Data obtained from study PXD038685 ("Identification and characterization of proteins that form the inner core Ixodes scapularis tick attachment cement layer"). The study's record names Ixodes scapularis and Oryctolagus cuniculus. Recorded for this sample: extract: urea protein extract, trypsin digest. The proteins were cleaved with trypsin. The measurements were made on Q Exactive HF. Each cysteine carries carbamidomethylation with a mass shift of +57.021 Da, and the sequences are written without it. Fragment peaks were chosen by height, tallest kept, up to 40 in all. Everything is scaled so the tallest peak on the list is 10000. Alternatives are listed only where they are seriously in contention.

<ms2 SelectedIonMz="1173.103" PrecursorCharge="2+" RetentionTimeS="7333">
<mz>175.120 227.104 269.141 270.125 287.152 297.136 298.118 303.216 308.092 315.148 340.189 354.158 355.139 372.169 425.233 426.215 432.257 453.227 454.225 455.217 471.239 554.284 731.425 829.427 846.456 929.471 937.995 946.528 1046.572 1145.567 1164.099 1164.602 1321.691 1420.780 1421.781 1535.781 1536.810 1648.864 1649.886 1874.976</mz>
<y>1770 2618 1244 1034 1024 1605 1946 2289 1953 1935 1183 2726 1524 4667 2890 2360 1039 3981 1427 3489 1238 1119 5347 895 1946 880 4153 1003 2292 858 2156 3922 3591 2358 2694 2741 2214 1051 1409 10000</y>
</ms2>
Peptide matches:
1) QWGVPEIDVFQTVDLWEKR: 0.99
Molecular formula: C109H161N27O31
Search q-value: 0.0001
Fragment annotation: {"y1": 175.120, "internal-PE": 227.104, "a2": 287.152, "b2-H2O": 297.136, "b2-NH3": 298.118, "y2": 303.216, "b2": 315.148, "internal-PEI": 340.189, "b3-H2O": 354.158, "b3-NH3": 355.139, "b3": 372.169, "y3": 432.257, "b4-H2O": 453.227, "internal-PEID": 455.217, "b4": 471.239, "internal-PEIDV": 554.284, "y5": 731.425, "y6-NH3": 829.427, "y6": 846.456, "y15-NH3²⁺": 929.471, "y15²⁺": 937.995, "y8": 1046.572, "p-H2O²⁺": 1164.099, "p-NH3²⁺": 1164.602, "y10": 1321.691, "y11": 1420.780, "y11 iso1": 1421.781, "y12": 1535.781, "y13": 1648.864, "y15": 1874.976}